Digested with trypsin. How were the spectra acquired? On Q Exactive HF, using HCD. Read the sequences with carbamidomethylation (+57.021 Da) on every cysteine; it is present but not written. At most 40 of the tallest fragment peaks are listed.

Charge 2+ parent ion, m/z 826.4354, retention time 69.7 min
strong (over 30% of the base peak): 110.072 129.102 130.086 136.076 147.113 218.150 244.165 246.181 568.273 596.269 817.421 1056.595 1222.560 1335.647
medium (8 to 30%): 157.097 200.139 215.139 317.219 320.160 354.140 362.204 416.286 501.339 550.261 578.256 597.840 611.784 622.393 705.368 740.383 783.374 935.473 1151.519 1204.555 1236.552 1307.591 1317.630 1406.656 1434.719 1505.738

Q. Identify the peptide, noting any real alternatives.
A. {"EISEHPETIDALVAK": "90%"}

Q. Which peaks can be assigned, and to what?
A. 147.113 is y1+; 218.150 is y2+; 317.219 is y3+; 501.339 is y5+; 1056.595 is y10+; 705.368 is y13++; 596.269 is b5+; 1151.519 is b10+; 1222.560 is b11+; 611.784 is b11++; 1335.647 is b12+; 1434.719 is b13+; 1505.738 is b14+; 129.102 is y1-H2O+; 130.086 is y1-NH3+; 200.139 is y2-H2O+; 578.256 is b5-H2O+; 1204.555 is b11-H2O+; 1317.630 is b12-H2O+; 215.139 is a2+; 568.273 is a5+; 817.421 is parent-H2O++; 354.140 is int SEH; 110.072 is imm H

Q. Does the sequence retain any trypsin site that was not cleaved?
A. No, none.

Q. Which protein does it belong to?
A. 12 kDa hemolymph protein e (Q7YWD4), residues 84 to 98.

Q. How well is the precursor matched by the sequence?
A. A theoretical m/z of 826.4305 puts the error at +5.9 ppm.

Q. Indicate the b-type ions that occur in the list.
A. b5, b10, b11, b12, b13 and b14.